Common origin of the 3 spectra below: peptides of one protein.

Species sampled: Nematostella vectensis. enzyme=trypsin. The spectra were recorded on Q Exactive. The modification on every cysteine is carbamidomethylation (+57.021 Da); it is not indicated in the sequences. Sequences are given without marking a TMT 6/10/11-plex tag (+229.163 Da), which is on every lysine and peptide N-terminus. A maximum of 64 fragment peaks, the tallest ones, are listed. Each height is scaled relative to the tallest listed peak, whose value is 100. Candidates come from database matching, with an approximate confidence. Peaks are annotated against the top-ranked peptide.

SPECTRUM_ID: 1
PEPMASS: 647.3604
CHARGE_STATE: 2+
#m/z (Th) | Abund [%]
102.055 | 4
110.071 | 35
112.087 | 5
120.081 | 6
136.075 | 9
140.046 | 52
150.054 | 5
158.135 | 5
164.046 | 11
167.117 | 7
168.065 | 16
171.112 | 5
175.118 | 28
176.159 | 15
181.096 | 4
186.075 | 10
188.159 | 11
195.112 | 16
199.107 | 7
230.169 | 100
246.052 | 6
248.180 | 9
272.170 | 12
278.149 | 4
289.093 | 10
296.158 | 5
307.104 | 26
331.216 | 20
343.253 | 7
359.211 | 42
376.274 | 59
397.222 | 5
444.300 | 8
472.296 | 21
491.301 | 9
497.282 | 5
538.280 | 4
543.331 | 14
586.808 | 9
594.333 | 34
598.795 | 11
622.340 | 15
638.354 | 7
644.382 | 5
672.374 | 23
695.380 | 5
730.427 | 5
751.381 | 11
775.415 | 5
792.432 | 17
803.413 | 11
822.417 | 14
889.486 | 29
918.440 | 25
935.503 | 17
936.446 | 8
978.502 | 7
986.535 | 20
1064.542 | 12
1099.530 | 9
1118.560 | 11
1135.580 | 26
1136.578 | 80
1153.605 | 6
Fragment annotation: y1 376.274; y2 491.301; y3 622.340; y4 751.381; y5 822.417; y6 935.503; b1 359.211; b2 472.296; b3 543.331; b4 672.374; b5 803.413; b6 918.440; a1 331.216; a2 444.300; a4 644.382; a5 775.415; parent-H2O^2 638.354; Imm-E 102.055; tag ion 230.169
Likeliest peptide: ELAEMDK
Confidence in the match: secure, 99%
Other contenders: none close

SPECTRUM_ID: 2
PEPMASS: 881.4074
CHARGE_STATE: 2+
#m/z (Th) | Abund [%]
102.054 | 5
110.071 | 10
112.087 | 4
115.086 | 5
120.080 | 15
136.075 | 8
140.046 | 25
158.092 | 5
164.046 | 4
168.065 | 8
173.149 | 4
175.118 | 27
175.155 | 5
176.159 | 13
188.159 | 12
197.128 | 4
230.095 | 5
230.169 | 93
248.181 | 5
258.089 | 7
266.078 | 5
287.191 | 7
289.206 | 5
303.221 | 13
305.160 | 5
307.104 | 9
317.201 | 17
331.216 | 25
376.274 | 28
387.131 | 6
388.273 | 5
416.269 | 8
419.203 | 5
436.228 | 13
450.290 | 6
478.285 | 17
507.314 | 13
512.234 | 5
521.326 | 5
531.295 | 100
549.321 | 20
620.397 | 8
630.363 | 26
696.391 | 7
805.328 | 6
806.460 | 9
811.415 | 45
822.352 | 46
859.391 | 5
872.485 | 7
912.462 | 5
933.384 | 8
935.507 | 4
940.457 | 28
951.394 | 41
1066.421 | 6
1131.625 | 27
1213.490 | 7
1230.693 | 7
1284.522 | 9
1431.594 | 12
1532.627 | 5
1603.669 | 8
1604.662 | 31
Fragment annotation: y1 175.118; y3 436.228; y6 822.352; y7 951.394; y8 1066.421; y9 1213.490; y10 1284.522; y11 1431.594; b1 331.216; b2 478.285; b3 549.321; b4 696.391; b5 811.415; b6 940.457; y1-NH3 158.092; y2-NH3 305.160; y3-NH3 419.203; y6-NH3 805.328; y7-H2O 933.384; a1 303.221; a2 450.290; a3 521.326; a6 912.462; EPC internal 387.131; Imm-E 102.054; Imm-R-NH3 112.087; Imm-F 120.080; tag ion 230.169
Likeliest peptide: TFAFDEPCENFR
Confidence in the match: secure, 99%
Other contenders: none close

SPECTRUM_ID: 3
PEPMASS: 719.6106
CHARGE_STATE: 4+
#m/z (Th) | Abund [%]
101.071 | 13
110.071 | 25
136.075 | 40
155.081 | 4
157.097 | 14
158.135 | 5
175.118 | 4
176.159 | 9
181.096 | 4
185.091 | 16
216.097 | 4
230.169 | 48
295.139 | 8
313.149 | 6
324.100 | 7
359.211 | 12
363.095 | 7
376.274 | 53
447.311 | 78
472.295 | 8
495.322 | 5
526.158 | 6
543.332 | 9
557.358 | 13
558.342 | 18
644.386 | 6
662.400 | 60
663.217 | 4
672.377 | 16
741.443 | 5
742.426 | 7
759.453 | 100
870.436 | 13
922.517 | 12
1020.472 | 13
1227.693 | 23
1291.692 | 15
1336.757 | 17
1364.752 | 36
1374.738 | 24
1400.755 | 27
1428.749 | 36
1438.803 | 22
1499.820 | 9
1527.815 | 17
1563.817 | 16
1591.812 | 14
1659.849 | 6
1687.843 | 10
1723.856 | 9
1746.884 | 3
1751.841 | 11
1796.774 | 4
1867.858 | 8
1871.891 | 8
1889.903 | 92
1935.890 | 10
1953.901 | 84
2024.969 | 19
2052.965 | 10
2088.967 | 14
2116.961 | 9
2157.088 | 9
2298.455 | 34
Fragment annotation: y1 376.274; y2 447.311; y4 662.400; y5 759.453; y6 922.517; b1 359.211; b2 472.295; b3 543.332; b4 672.377; b7 1291.692; b8 1428.749; b9 1591.812; b10 1751.841; b12 1953.901; b13 2116.961; y3-H2O 557.358; y3-NH3 558.342; y4-H2O 644.386; y5-H2O 741.443; y5-NH3 742.426; b6-CH4SO 870.436; b7-CH4SO 1227.693; b8-CH4SO 1364.752; b9-CH4SO 1527.815; b10-CH4SO 1687.843; b12-CH4SO 1889.903; b12-H2O 1935.890; b13-CH4SO 2052.965; a8 1400.755; a9 1563.817; a10 1723.856; a13 2088.967; PS-CO internal 157.097; PS internal 185.091; SQ internal 216.097; PSQ-H2O internal 295.139; PSQ internal 313.149; YC internal 324.100; CSD internal 363.095; KH internal 495.322; YCSD internal 526.158; Imm-Q 101.071; Imm-H 110.071; Imm-Y 136.075; tag ion 230.169
Likeliest peptide: ELAEM[Oxidation]DKHYCSDYPSQAK
Confidence in the match: secure, 99%
Other contenders: none close

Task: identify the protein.
ShKT domain-containing protein (NEMVEDRAFT_v1g241092, A7RW24).

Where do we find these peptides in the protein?
TFAFDEPCENFR (23-34), ELAEMDK (43-49), ELAEMDKHYCSDYPSQAK (43-60).

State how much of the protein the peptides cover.
That is 30 of 131 residues, so 23%.